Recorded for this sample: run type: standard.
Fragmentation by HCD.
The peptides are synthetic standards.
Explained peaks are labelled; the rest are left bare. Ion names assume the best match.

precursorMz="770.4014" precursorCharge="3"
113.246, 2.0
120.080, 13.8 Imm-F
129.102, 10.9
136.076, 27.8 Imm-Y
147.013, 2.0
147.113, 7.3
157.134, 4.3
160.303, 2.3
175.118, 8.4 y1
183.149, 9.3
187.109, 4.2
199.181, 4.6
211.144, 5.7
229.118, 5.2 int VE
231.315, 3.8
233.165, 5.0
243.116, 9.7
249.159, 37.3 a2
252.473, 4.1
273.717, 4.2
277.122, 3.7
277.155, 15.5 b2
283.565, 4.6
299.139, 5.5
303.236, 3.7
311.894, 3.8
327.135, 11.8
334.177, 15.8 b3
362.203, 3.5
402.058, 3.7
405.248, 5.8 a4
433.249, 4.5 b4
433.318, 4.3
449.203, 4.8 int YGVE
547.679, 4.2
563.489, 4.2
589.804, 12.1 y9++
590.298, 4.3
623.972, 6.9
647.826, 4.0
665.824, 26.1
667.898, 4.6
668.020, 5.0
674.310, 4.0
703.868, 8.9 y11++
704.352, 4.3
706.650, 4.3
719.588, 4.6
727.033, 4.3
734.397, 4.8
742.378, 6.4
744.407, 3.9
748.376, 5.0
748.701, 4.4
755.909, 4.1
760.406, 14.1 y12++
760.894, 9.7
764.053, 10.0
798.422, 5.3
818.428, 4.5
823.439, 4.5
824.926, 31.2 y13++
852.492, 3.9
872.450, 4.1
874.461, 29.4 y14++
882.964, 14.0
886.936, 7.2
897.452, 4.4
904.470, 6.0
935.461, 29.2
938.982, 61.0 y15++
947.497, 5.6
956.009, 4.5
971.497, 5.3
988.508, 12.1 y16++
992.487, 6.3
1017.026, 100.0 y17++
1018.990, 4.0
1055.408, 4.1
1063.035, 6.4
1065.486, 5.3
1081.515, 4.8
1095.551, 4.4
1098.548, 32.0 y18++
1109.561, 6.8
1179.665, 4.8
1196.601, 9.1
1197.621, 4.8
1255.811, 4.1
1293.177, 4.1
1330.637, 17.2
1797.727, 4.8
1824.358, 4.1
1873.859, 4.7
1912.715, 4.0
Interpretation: IYGVEVEIIDINDNFPRFR
Conf.: 99%